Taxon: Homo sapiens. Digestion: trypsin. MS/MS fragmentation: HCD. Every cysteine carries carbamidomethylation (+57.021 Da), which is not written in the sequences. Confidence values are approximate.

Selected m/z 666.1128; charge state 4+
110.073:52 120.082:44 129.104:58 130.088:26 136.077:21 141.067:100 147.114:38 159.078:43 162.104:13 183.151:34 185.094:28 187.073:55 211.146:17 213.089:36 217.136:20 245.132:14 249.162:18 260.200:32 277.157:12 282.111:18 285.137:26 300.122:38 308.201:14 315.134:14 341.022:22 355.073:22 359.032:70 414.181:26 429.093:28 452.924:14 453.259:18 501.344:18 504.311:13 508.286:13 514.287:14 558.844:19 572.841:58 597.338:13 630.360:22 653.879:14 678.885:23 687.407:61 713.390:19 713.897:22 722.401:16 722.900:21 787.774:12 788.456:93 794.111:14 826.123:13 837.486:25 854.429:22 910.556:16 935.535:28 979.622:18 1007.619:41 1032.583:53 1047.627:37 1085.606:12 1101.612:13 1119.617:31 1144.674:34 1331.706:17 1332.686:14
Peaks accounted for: {"y(1) +K": 147.11, "y(2) +L": 260.20, "y(4) +QL": 501.34, "y(6) +GE": 687.41, "y(7) +T": 788.46, "y(8) +F": 935.54, "y(9) +P": 1032.58, "y(10) +S": 1119.62, "y(12) +PD": 1331.71, "b(2) +AD": 187.07, "b(11) 2+": 597.34, "y(1)-H2O": 129.10, "y(1)-NH3": 130.09, "y(9)-NH3 2+": 508.29, "y(10)-H2O": 1101.61, "a(2)": 159.08, "internal-PDS-H2O": 282.11, "internal-PDS": 300.12, "internal-PPL": 308.20, "internal-GEQ": 315.13, "imm H": 110.07, "imm F": 120.08, "imm Y": 136.08}
Potential peptides: {"ADPPLPARLYVHPDSPFTGEQLLK": "90%"}
Modified residues: none
Molecular formula: C123H189N31O35
Monoisotopic mass: 2660.3962 Da
Intensity explained: 44%
Measured neutral mass: 2660.422 Da